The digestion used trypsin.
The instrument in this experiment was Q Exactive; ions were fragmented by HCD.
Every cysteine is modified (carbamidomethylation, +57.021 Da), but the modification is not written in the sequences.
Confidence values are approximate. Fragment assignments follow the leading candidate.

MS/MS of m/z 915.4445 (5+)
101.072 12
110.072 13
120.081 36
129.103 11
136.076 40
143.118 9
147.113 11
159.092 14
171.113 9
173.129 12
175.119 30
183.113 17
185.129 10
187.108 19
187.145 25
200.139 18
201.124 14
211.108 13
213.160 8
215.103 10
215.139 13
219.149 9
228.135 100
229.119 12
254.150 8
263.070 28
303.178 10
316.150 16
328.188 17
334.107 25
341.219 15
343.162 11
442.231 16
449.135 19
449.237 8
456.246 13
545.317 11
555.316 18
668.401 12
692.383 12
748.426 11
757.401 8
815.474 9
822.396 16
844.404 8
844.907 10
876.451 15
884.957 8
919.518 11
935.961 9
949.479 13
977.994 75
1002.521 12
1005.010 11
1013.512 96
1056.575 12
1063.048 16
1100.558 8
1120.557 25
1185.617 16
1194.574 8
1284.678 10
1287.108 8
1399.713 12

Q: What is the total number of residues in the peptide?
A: The peptide is 38 residues long.

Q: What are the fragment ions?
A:
175.119	y1
303.178	y2
545.317	y3
692.383	y4
919.518	y6
1056.575	y7
1185.617	y8
1284.678	y9
1399.713	y10
884.957	y13^2
949.479	y14^2
977.994	y15^2
1013.512	y16^2
1063.048	y17^2
1120.557	y18^2
1287.108	y21^2
228.135	b2
341.219	b3
456.246	b4
555.316	b5
668.401	b6
815.474	b7
844.404	b14^2
876.451	y13-NH3^2
211.108	b2-NH3
200.139	a2
143.118	internal VA-CO
171.113	internal VA
173.129	internal LS-CO
183.113	internal LS-H2O
187.108	internal DV-CO
201.124	internal LS
213.160	internal VL
215.103	internal DV
229.119	internal ID
263.070	internal M[+15.9949]D
316.150	internal SID
328.188	internal IDV
334.107	internal DAM[+15.9949]
343.162	internal NID
442.231	internal NIDV
449.135	internal DAM[+15.9949]D
101.072	imm Q
110.072	imm H
120.081	imm F
136.076	imm Y
844.907	b14^2 13C

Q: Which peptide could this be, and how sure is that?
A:
1) INIDVLFPHM[+15.9949]PCAYLSIDAM[+15.9949]DVAGEQQLDVEHNLFK[+114.0429]QR [99%]

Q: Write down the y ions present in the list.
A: y1, y2, y3, y4, y6, y7, y8, y9, y10, y13, y14, y15, y16, y17, y18 and y21.

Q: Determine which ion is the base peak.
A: Identity of m/z 228.135: b2 - the first 2 residues (IN), charge 1+.